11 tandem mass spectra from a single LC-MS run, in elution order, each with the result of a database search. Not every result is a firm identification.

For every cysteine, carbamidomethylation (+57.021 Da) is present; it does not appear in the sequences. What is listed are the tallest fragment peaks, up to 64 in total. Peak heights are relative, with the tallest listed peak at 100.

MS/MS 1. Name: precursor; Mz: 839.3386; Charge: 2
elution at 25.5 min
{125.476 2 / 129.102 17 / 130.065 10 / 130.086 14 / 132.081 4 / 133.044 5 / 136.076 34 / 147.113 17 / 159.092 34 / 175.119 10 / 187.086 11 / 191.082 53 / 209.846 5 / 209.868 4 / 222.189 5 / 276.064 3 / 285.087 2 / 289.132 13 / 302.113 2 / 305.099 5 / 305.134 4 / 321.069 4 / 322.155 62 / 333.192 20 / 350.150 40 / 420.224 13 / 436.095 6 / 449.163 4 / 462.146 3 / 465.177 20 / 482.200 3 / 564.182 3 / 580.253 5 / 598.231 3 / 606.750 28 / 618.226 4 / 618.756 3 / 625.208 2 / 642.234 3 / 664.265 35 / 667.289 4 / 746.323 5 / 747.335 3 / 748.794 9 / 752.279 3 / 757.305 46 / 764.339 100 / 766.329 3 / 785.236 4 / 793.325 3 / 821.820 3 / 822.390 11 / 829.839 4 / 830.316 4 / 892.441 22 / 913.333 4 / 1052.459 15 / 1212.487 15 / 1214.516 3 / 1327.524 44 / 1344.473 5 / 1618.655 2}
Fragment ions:
129.102 → y1-H2O
130.086 → y1-NH3
133.044 → Imm-C(cam)
136.076 → Imm-Y
147.113 → y1
159.092 → Imm-W
276.064 → internal-DC
289.132 → internal-CK
302.113 → internal-WD
321.069 → internal-CC
322.155 → a2
333.192 → y2
350.150 → b2
420.224 → y3
436.095 → internal-DCC
449.163 → internal-CCK
462.146 → internal-WDC
465.177 → b3
580.253 → y4
606.750 → y9++
625.208 → b4
664.265 → y10++
667.289 → y5
746.323 → y6-H2O
748.794 → y11-NH3++
757.305 → y11++
764.339 → y6
785.236 → b5
829.839 → precursor-H2O++
830.316 → precursor-NH3++
892.441 → y7
913.333 → b6
1052.459 → y8
1212.487 → y9
1327.524 → y10
1344.473 → b10
Sequence: YWDCCKPSCSWK as its M+1 isotope 99%
Modified residues: only the fixed ones
Protein's organism: Psylliodes chrysocephalus

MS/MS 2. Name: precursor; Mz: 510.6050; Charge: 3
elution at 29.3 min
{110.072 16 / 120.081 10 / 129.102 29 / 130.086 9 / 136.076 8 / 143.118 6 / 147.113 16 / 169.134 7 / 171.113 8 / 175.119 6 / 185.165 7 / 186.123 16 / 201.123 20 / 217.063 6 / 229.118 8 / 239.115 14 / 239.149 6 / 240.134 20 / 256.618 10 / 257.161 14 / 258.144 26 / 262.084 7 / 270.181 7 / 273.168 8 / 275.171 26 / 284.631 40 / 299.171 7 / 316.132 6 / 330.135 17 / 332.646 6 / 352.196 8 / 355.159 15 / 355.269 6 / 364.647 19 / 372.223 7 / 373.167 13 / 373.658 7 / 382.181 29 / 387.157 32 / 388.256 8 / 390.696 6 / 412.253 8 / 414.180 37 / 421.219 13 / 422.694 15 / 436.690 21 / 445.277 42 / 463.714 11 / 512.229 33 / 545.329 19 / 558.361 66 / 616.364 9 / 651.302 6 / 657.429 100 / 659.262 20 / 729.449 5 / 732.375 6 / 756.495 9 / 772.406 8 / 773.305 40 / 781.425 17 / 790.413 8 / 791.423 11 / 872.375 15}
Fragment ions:
110.072 → Imm-H
129.102 → y1-H2O
130.086 → y1-NH3
143.118 → internal-LG-CO
147.113 → y1
171.113 → internal-LG
239.115 → b2
256.618 → b4++
257.161 → y2-H2O
258.144 → y2-NH3
262.084 → internal-M[+15.9949]N
270.181 → internal-VLG
275.171 → y2
299.171 → internal-GIQ
330.135 → b5++
352.196 → b3
387.157 → b6++
388.256 → y3
412.253 → internal-LGIQ
436.690 → b7++
445.277 → y4
512.229 → b4
558.361 → y5
657.429 → y6
659.262 → b5
756.495 → y7
773.305 → b6
872.375 → b7
Sequence: HTLCM[+15.9949]NVVLGIQK as its M+1 isotope 99%
Modified residues: oxidation on M5
Protein's organism: Psylliodes chrysocephalus

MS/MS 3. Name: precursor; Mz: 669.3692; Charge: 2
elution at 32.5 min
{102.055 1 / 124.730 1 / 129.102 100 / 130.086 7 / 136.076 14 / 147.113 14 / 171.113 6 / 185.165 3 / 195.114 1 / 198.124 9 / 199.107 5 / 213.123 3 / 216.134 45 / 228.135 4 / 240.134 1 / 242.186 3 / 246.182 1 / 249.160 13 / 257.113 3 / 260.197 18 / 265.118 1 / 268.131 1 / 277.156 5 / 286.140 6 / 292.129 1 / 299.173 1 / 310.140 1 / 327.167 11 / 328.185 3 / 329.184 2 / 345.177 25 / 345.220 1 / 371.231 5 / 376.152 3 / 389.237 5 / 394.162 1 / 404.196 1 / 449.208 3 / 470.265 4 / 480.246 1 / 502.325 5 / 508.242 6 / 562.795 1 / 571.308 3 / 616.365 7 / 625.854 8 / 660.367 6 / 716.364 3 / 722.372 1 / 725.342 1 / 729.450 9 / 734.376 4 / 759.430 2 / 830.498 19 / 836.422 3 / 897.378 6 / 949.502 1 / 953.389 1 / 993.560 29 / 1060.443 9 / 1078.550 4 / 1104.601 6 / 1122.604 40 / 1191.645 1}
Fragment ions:
102.055 → Imm-E
129.102 → y1-H2O
130.086 → y1-NH3
136.076 → Imm-Y
147.113 → y1
198.124 → b2-H2O
199.107 → b2-NH3
216.134 → b2
228.135 → internal-LN
242.186 → y2-H2O
260.197 → y2
265.118 → internal-YT
327.167 → b3-H2O
329.184 → internal-TLN
345.177 → b3
371.231 → y3-H2O
376.152 → internal-EYT-H2O
389.237 → y3
394.162 → internal-EYT
470.265 → internal-LNLE
480.246 → a4
502.325 → y4
508.242 → b4
616.365 → y5
625.854 → y10++
660.367 → precursor-H2O++
722.372 → b6
729.450 → y6
830.498 → y7
836.422 → b7
949.502 → b8
993.560 → y8
1078.550 → b9
1104.601 → y9-H2O
1122.604 → y9
Sequence: SKEYTLNLELK 99%
Modified residues: none
Protein's organism: Psylliodes chrysocephalus

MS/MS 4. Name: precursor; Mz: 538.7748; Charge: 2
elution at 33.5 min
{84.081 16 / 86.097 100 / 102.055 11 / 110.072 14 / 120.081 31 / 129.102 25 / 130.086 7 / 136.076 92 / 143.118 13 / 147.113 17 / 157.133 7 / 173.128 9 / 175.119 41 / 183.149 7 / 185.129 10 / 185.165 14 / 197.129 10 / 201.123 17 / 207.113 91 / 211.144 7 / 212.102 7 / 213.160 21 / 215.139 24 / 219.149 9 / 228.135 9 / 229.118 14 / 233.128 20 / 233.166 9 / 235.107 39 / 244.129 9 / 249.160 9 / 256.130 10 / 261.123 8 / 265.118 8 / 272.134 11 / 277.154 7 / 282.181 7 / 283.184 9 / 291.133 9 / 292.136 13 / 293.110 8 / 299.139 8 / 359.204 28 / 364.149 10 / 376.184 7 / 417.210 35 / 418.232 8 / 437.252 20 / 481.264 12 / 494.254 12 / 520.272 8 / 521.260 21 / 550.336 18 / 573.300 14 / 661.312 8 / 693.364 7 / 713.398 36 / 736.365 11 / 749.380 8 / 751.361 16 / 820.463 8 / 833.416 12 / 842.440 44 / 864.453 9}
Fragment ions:
86.097 → Imm-L/I
102.055 → a1
136.076 → Imm-Y
175.119 → y1
215.139 → a2
359.204 → y3
417.210 → y7++
573.300 → y5
736.365 → y6
833.416 → y7
Sequence: ELPYVDPSR as its M+1 isotope 99%
Modified residues: none
Protein's organism: Psylliodes chrysocephalus

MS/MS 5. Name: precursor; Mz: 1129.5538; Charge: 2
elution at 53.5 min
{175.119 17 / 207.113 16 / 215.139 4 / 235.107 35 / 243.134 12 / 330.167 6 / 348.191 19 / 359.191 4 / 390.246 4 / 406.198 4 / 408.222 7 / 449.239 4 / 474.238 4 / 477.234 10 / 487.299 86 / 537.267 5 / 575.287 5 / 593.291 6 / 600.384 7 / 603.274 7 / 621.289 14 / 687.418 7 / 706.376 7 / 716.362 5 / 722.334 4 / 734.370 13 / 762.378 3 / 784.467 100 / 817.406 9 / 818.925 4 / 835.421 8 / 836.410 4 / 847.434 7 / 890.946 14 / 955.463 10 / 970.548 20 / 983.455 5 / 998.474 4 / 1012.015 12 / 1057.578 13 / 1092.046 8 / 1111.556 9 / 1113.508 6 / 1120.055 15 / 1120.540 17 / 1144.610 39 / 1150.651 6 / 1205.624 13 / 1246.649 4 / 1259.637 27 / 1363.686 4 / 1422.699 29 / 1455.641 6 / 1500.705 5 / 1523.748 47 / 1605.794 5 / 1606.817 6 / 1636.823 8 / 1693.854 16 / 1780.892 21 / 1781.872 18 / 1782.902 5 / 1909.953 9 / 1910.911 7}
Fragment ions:
175.119 → y1
207.113 → a2
215.139 → internal-LT
235.107 → b2
243.134 → internal-LE
330.167 → internal-LES
348.191 → b3
359.191 → internal-SGLT
390.246 → y3
406.198 → internal-YLE
449.239 → a4
477.234 → b4
487.299 → y4
593.291 → a6
600.384 → y5
603.274 → b6-H2O
621.289 → b6
687.418 → y6
706.376 → a7
716.362 → b7-H2O
734.370 → b7
762.378 → y13++
784.467 → y7
817.406 → b8-H2O
818.925 → y14++
835.421 → b8
847.434 → y15++
890.946 → y16++
955.463 → y17++
970.548 → y8
998.474 → b9
1012.015 → y18++
1057.578 → y9
1113.508 → b10
1120.055 → precursor-H2O++
1120.540 → precursor-NH3++
1144.610 → y10
1259.637 → y11
1422.699 → y12
1455.641 → b13-H2O
1523.748 → y13
1636.823 → y14
1693.854 → y15
1780.892 → y16
Sequence: AYLESGLTYDSSWPSLPSKR as its M+1 isotope 90%
Modified residues: none
Protein's organism: Psylliodes chrysocephalus

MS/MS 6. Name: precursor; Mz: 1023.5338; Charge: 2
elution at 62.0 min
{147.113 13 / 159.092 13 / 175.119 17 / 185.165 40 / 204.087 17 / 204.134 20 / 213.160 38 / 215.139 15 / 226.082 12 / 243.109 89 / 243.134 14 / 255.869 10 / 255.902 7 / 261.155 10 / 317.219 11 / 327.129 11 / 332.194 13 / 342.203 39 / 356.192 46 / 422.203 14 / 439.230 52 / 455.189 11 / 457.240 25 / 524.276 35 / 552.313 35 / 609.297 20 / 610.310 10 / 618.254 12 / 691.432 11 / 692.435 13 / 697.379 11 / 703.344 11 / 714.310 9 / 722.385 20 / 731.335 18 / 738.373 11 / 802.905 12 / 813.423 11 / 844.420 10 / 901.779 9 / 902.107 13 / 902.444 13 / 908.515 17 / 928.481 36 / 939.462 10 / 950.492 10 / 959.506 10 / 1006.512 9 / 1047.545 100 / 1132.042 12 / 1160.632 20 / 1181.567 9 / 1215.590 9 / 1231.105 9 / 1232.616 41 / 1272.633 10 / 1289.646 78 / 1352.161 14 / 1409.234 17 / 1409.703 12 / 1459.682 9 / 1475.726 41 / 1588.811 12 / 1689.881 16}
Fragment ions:
147.113 → y1
159.092 → Imm-W
215.139 → internal-IT
226.082 → b2-NH3
243.109 → b2
243.134 → internal-EI
261.155 → y2
332.194 → y3
356.192 → b3
439.230 → b4-H2O
457.240 → b4
552.313 → b5-H2O
609.297 → y5
722.385 → y6
738.373 → y13++
813.423 → b7
1006.512 → b9-H2O
1215.590 → y11-NH3
1232.616 → y11
1272.633 → y12-NH3
1289.646 → y12
1475.726 → y13
1588.811 → y14
Sequence: NQITLWGPNGEIINYANK as its M+1 isotope 90%
Modified residues: none
Protein's organism: Psylliodes chrysocephalus

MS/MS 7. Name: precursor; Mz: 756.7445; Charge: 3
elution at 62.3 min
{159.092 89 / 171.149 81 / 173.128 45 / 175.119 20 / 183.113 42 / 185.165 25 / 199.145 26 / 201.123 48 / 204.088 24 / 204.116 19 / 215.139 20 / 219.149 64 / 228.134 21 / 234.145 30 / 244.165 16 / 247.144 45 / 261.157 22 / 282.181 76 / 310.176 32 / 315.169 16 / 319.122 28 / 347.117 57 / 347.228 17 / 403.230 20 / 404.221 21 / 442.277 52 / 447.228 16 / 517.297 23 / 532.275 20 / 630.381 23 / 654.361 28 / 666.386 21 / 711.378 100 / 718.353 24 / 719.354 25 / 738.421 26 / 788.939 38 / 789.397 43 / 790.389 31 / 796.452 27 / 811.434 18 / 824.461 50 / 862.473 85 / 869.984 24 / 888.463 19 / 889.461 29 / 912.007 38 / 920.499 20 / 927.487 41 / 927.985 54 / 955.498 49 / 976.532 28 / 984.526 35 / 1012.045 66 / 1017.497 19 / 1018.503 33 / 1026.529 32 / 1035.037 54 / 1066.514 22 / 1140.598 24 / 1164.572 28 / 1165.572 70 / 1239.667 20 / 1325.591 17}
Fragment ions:
171.149 → a2
199.145 → b2
310.176 → y2
403.230 → y7++
796.452 → y14++
869.984 → y15++
912.007 → y16-NH3++
920.499 → y16++
1026.529 → y18-NH3++
1035.037 → y18++
Sequence: VVDNTFTSVVRPFGPVIEYK as its M+1 isotope 75%

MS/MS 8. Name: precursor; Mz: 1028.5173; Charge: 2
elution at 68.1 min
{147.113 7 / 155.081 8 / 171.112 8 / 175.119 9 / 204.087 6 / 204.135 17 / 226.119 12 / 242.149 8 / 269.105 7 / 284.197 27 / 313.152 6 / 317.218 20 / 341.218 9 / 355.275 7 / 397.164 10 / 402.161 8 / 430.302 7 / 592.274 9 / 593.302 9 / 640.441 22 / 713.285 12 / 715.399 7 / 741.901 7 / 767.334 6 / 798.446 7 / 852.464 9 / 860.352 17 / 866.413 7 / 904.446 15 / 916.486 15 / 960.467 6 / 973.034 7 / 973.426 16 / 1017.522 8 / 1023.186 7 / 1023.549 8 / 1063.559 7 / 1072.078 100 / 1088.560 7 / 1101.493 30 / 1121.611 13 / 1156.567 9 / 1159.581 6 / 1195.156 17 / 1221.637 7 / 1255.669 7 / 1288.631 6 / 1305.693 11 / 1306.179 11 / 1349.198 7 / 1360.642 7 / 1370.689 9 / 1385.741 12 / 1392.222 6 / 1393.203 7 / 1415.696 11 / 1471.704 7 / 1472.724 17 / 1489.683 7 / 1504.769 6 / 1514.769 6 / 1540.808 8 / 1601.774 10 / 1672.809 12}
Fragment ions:
147.113 → y1
1156.567 → y11
1370.689 → y13
1540.808 → y15
Sequence: SEDALGLTITDNGAGYAFIK 25% or SENALGLTITDNGAGYAFIK as its M+1 isotope 25% or SSYVRGLFM[+15.9949]TFNLFTTR 15% or SEN[+0.9840]ALGLTITDNGAGYAFIK 5%

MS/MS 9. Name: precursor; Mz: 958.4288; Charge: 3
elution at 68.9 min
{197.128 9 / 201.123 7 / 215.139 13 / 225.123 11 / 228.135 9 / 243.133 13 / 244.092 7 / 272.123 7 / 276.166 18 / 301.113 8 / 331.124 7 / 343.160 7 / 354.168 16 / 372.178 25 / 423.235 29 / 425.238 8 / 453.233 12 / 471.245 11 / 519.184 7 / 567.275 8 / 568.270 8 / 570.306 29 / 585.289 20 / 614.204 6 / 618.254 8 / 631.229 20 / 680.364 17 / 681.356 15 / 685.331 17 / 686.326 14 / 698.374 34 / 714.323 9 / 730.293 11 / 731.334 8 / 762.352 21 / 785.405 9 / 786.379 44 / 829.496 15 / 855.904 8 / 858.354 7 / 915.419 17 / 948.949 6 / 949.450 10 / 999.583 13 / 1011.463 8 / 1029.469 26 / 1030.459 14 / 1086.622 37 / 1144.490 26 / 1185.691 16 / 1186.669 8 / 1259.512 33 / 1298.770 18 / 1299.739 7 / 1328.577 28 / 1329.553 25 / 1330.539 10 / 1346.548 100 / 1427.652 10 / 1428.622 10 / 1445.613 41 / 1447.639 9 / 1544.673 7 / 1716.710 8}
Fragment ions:
201.123 → internal-IS
215.139 → a2
225.123 → b2-H2O
228.135 → internal-NI
243.133 → b2
244.092 → internal-NE
272.123 → internal-GDV
276.166 → y2
301.113 → internal-QGD
331.124 → internal-SNE
343.160 → internal-EVN
354.168 → b3-H2O
372.178 → b3
423.235 → y3
453.233 → b4-H2O
471.245 → b4
567.275 → b5-H2O
568.270 → b5-NH3
570.306 → y4
585.289 → b5
680.364 → b6-H2O
681.356 → b6-NH3
685.331 → y5
698.374 → b6
785.405 → b7
786.379 → y6
915.419 → y7
1011.463 → b9-NH3
1029.469 → y8
1144.490 → y9
1259.512 → y10
1328.577 → b12
1346.548 → y11
1427.652 → b13
1445.613 → y12
1544.673 → y13
1716.710 → y15
Sequence: ELEVNISNEQGDVVSDDNETDFFTR as its M+1 isotope 95%
Modified residues: none
Protein's organism: Psylliodes chrysocephalus

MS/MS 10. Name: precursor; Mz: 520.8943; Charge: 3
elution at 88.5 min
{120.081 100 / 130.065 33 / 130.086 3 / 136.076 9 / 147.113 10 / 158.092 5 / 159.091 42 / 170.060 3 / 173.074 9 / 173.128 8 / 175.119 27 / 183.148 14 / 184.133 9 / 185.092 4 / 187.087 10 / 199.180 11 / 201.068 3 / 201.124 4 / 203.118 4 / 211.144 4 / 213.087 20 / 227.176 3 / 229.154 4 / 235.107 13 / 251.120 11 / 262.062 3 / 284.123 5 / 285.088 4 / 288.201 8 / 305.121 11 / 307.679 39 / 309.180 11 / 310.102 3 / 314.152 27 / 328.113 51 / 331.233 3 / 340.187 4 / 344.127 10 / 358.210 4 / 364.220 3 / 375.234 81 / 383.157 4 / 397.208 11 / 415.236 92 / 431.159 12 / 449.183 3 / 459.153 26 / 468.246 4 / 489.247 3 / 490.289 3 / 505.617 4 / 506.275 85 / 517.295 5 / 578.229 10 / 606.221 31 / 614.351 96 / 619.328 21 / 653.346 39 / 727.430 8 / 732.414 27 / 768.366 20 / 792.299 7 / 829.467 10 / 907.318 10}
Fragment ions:
120.081 → Imm-F
158.092 → y1-NH3
159.091 → Imm-W
173.128 → internal-SL-CO
175.119 → y1
185.092 → a2
201.124 → internal-SL
213.087 → b2
288.201 → y2
310.102 → b3-H2O
328.113 → b3
344.127 → internal-PDM
358.210 → y3-NH3
375.234 → y3
431.159 → a4
449.183 → internal-FWD
459.153 → b4
489.247 → y4-NH3
506.275 → y4
578.229 → a5
606.221 → b5
653.346 → y5
768.366 → y6
792.299 → b6
907.318 → b7
Sequence: DPDMFWDFMSLR as its M+1 isotope 99%
Modified residues: none
Protein's organism: Psylliodes chrysocephalus

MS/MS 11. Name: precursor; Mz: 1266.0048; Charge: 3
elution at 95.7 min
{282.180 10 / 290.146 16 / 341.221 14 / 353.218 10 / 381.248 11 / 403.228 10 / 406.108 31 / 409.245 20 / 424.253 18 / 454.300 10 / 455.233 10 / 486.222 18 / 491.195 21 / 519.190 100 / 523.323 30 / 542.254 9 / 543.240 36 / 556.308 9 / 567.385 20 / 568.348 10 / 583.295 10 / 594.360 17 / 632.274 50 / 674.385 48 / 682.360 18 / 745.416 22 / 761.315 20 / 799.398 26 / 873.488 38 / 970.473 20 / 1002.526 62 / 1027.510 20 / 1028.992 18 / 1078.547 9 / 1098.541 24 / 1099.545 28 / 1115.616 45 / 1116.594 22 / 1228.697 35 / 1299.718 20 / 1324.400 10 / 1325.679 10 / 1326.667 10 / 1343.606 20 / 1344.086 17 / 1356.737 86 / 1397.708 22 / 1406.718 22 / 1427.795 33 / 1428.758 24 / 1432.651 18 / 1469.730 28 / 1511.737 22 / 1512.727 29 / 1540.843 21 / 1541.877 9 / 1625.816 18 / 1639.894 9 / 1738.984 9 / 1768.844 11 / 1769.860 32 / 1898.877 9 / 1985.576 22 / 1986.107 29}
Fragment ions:
290.146 → y2
403.228 → y3
454.300 → b4
567.385 → b5
674.385 → y6
745.416 → y7
873.488 → y8
1002.526 → y9
1115.616 → y10
1228.697 → y11
1299.718 → y12
1356.737 → y13
1427.795 → y14
1469.730 → b13
1540.843 → y15
1738.984 → y17
Sequence: LLVQLSQSQDDEIGDGTTGVVVLAGALLEQAGTLLDR as its M+1 isotope 90%
Modified residues: none
Protein's organism: Psylliodes chrysocephalus

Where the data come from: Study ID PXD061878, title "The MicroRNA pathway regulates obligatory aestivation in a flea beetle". Sample from Psylliodes chrysocephalus. Whole bodies of four females pooled, urea/thiourea extraction, chloroform/methanol precipitation, trypsin digestion in RapiGest, C18 StageTip cleanup; nano-LC reversed phase on Q Exactive HF, data-dependent top-10 HCD, label-free quantification in MaxQuant. Proteolysis: trypsin. Peptide fragmentation: HCD.